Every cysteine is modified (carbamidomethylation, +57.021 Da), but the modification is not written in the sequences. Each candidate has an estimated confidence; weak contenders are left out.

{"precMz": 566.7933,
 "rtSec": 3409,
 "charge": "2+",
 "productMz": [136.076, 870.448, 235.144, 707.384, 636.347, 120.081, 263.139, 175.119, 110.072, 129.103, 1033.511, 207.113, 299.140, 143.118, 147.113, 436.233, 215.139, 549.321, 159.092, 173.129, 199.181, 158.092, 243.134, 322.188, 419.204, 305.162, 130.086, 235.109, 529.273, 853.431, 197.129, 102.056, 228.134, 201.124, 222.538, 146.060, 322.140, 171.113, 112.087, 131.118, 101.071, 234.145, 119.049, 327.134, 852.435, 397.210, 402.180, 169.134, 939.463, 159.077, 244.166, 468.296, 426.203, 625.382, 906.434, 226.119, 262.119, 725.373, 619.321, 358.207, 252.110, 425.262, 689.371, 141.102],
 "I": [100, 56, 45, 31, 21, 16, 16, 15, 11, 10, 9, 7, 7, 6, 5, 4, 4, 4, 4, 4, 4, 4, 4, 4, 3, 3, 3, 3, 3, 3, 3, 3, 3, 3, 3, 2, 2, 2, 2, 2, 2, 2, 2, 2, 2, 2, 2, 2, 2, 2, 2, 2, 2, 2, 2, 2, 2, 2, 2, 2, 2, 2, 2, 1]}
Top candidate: VYYASLNFR [very strong]
Monoisotopic mass: 1131.5713 Da; Intensity explained: 77%; Cleavages seen: 7 of 8; Organism: Homo sapiens; Residues whose order the peaks leave open: S5-L6
Ion assignments:
112.09: R-NH3 immonium
120.08: F immonium
136.08: Y immonium
158.09: y1-NH3
159.08: AS internal
173.13: SL-CO internal
175.12: y1
201.12: SL internal
207.11: YA-CO internal
228.13: LN internal
235.11: YA internal
235.14: a2
262.12: NF internal
263.14: b2
299.14: YY-CO internal
305.16: y2-NH3
322.14: YAS internal
322.19: y2
327.13: YY internal
419.20: y3-NH3
426.20: b3
436.23: y3
619.32: y5-NH3
636.35: y5
689.37: y6-H2O
707.38: y6
852.44: y7-H2O
870.45: y7
1033.51: y8

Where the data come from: In terms of species, the sample is from Homo sapiens. Experimental condition: material: liver tissue; method: LC-MS/MS, Q Exactive HF. For these spectra the fragmentation method was HCD.